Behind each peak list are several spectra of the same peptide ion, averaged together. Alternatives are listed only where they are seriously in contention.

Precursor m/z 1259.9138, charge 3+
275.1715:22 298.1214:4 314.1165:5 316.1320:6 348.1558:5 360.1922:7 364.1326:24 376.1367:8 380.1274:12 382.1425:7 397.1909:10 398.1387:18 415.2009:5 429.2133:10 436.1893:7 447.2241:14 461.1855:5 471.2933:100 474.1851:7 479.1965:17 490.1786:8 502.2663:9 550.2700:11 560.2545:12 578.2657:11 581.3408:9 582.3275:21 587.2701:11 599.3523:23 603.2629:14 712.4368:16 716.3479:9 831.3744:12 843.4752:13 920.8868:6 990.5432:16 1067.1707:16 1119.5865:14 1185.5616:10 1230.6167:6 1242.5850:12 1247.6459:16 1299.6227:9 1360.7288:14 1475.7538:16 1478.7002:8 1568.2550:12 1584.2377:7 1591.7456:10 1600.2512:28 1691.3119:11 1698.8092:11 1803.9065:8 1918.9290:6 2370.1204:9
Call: YSMPVPM[Oxidation]MNIIN[Deamidated]GGEHADN[Deamidated]NVDIQEFMIQPVGAK (50%) or YSMPVPM[Oxidation]MNIIN[Deamidated]GGEHADNN[Deamidated]VDIQEFMIQPVGAK (30%) or YSMPVPM[Oxidation]MN[Deamidated]IINGGEHADN[Deamidated]NVDIQEFMIQPVGAK (10%) or YSMPVPM[Oxidation]MN[Deamidated]IINGGEHADNN[Deamidated]VDIQEFMIQPVGAK (5%)
Taxon: Escherichia coli
Peak annotations, assuming the first:
| m/z | ion |
|---|---|
| 275.17 | y3 |
| 298.12 | internal SMP-H2O |
| 316.13 | internal SMP |
| 364.13 | b3-H2O |
| 376.14 | internal PM[Oxidation]M |
| 382.14 | b3 |
| 415.20 | internal SMPV |
| 461.19 | b4-H2O |
| 471.29 | y5 |
| 479.20 | b4 |
| 490.18 | internal PM[Oxidation]MN |
| 550.27 | a5 |
| 560.25 | b5-H2O |
| 578.27 | b5 |
| 582.33 | y6-NH3 |
| 599.35 | y6 |
| 603.26 | internal PM[Oxidation]MNI |
| 712.44 | y7 |
| 716.35 | internal PM[Oxidation]MNII |
| 843.48 | y8 |
| 990.54 | y9 |
| 1119.59 | y10 |
| 1185.56 | y22^2 |
| 1230.62 | y11-NH3 |
| 1247.65 | y11 |
| 1299.62 | y24^2 |
| 1360.73 | y12 |
| 1475.75 | y13 |
| 1478.70 | y27^2 |
| 1591.75 | y29-H2O^2 |
| 1698.81 | y31^2 |
| 1803.91 | y16 |
| 1918.93 | y17 |
| 2370.12 | y22 |

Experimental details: Taxon: Escherichia coli. Spectra were acquired by HCD fragmentation.